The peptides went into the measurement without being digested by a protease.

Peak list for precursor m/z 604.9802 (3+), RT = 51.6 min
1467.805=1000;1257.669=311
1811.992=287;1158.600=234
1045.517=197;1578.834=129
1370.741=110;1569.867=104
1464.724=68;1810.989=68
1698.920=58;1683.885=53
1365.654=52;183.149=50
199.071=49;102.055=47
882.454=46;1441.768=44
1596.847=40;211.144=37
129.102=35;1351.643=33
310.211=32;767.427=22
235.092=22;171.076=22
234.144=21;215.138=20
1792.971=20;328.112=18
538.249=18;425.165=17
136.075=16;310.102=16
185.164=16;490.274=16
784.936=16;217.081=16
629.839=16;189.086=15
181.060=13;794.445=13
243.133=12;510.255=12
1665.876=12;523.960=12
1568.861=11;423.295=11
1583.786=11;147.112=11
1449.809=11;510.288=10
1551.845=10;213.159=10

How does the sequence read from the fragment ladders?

The precursor, m/z 604.9802 with charge state 3+, has neutral mass 1811.919 Da.

y series, read from the C-terminus, beginning at water plus a proton (19.018):
y1 147.112: +128.094 = K
y2 234.144: +87.032 = S
y4 510.288: +276.144 = possibly L/I + Y
y6 767.427: +257.139 = possibly E + K, or R + T
y7 882.454: +115.027 = D
y8 1045.517: +163.063 = Y
y9 1158.600: +113.083 = L/I
y10 1257.669: +99.069 = V
y11 1370.741: +113.072 = L/I
y12 1467.805: +97.064 = P
y13 1596.847: +129.042 = E
y14 1683.885: +87.038 = S
Beyond the last y ion, up to the whole peptide (MH+): 129.04 = E

That gives ESEPLVLYD(257.139 Da)(276.144 Da)SK; these steps do not settle the rest. Each L may be isoleucine.

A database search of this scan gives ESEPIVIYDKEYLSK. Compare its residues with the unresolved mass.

257.139 = KE (calculated 257.138)
276.144 = YL (calculated 276.147)
Calculated mass 1811.919 Da; observed 1811.919 Da.

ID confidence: almost certain, 99%
Peak labels: 102.055 a1 | 129.102 y1-H2O | 136.075 Y immonium | 147.112 y1 | 183.149 int. PI-CO | 185.164 int. IV-CO | 189.086 a2 | 199.071 b2-H2O | 211.144 int. PI | 213.159 int. IV | 217.081 b2 | 234.144 y2 | 310.211 int. PIV | 328.112 b3-H2O | 423.295 int. PIVI | 425.165 b4-H2O | 510.288 y4 | 538.249 b5-H2O | 767.427 y6 | 882.454 y7 | 1045.517 y8 | 1158.600 y9 | 1257.669 y10 | 1370.741 y11 | 1467.805 y12 | 1578.834 y13-H2O | 1596.847 y13 | 1665.876 y14-H2O | 1683.885 y14